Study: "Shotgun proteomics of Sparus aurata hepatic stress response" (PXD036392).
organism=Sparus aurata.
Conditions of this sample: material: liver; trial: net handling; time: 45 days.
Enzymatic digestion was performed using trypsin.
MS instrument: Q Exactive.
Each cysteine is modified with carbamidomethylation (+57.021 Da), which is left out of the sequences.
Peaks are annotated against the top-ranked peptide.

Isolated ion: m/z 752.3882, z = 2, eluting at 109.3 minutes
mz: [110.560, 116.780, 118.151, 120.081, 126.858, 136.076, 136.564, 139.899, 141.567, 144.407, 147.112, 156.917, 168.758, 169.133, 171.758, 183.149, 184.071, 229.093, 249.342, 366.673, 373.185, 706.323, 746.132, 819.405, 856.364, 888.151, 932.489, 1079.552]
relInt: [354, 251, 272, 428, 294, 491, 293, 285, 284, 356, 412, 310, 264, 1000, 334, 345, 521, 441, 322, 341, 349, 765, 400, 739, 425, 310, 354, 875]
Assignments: 147.112 = y1 +K; 706.323 = y6; 819.405 = y7 +I; 932.489 = y8 +L; 1079.552 = y9 +F; 229.093 = b2 +NN; 120.081 = imm. F
Peptide call: NNPVFLISEDDLK (99%)
Mods: none; Precursor mass error: +0.1 ppm; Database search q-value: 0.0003; Protein match: E3 UFM1-protein ligase 1 (UFL1, A0A671U920); Protein positions: 390-402; Residues whose order the peaks leave open: P3-V4, S8-L12